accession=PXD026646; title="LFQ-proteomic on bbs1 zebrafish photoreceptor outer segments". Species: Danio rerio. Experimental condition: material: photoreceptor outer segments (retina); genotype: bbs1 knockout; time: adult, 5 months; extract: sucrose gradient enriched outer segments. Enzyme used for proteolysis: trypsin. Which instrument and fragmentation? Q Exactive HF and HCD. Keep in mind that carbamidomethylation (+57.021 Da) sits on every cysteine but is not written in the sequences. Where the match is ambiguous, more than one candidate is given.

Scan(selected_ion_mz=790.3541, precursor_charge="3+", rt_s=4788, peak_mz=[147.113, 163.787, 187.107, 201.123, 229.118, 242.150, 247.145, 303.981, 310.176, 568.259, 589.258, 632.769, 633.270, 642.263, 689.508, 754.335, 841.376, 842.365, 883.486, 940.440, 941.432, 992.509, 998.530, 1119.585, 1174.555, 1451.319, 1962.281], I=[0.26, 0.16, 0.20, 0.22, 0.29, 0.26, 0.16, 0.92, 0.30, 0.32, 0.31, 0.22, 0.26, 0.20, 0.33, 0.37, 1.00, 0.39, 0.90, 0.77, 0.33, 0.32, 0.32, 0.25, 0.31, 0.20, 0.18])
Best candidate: QWQAHDLNSDSFVSWEEYK, highly likely
PTMs: none
Error: +0.4 ppm
Intensity explained: 51%
Bond coverage: 7 of 18
Source protein: Calumenin-B (calub, Q7SXV9)
Position in protein: 112-130
Taxon: Danio rerio
Neutral mass: 2368.040 Da
Peak labels:
y1 147.11
int. VS 187.11
int. DL-CO 201.12
int. DL 229.12
int. FV 247.15
y2 310.18
y4 568.26
b10-H2O(2+) 589.26
b11-H2O(2+) 632.77
b11-NH3(2+) 633.27
y5 754.34
y6 841.38
y7 940.44
y9 1174.56